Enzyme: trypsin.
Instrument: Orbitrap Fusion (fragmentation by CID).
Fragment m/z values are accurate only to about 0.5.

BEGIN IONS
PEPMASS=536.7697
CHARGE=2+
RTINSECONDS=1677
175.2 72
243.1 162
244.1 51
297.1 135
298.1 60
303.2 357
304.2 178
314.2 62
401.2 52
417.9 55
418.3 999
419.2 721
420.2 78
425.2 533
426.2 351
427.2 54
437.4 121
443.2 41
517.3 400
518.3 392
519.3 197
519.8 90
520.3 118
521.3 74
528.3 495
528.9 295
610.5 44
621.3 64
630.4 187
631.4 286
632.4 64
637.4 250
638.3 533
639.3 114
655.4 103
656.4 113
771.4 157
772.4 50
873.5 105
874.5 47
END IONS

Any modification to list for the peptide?
No, there is none to report.

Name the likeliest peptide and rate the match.
EAGGQLVDQR
Conf.: 99%

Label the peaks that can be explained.
175.2 is y1, 303.2 is y2, 418.3 is y3, 517.3 is y4, 630.4 is y5, 443.2 is b5, 655.4 is b7, 401.2 is y3-NH3, 297.1 is b4-H2O, 425.2 is b5-H2O, 637.4 is b7-H2O, 638.3 is b7-NH3, 639.3 is b7-NH3 M+1

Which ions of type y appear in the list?
y1, y2, y3, y4 and y5.

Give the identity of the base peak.
For m/z 418.3, the assignment is y3: the last 3 residues (DQR), charge 1+.